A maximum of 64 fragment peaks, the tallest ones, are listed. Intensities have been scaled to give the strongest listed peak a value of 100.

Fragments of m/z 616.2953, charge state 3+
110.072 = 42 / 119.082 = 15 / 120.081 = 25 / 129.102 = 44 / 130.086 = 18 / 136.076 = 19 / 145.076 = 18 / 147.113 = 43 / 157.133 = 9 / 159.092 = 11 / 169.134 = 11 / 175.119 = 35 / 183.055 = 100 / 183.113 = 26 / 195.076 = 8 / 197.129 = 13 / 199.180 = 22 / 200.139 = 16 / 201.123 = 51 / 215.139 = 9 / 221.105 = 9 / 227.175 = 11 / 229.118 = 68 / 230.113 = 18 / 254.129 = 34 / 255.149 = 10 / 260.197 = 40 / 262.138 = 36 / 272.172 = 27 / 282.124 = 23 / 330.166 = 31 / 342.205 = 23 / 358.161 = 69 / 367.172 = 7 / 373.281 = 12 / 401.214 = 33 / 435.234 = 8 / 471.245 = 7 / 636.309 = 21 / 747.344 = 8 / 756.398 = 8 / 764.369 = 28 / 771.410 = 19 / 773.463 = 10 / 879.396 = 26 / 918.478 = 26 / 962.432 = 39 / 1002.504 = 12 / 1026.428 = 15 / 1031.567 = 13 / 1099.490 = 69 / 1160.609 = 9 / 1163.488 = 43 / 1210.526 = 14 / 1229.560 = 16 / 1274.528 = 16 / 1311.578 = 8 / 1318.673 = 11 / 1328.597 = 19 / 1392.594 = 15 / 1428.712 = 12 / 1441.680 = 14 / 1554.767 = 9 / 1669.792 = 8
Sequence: LDLLTQHM(+15.99)DQSNYPR
Match probability: 99%
Elemental formula: C78H123N23O27S
Calculated monoisotopic mass: 1845.8679 Da
Precursor mass error: -2.1 ppm
Backbone bonds with an ion: 11 of 14
Measured neutral mass: 1845.864 Da
Stretches of unproven order: L1-D2, T5-Q6, S11-N12
Fragment assignments:
  110.072 immonium H
  136.076 immonium Y
  175.119 y1
  201.123 a2
  229.118 b2
  272.172 y2
  342.205 b3
  367.172 int. TQH
  435.234 y3
  636.309 y5
  747.344 y6-NH3
  764.369 y6
  879.396 y7
  962.432 y8-CH4SO
  1026.428 y8
  1099.490 y9-CH4SO
  1163.488 y9
  1274.528 y10-NH3
  1328.597 y11-CH4SO
  1392.594 y11
  1441.680 y12-CH4SO
  1554.767 y13-CH4SO
  1669.792 y14-CH4SO

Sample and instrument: The study covers Spodoptera frugiperda and Trichoplusia ni. Conditions of this sample: strain: Sf21; material: cells; extract: tryptic peptides, high pH reversed-phase prefractionated; method: MaxQuant Andromeda peak list, HCD FTMS. Digestion enzyme: trypsin. These are deconvoluted peaks, so an ion of higher charge, the precursor included, can appear at its 1+ m/z.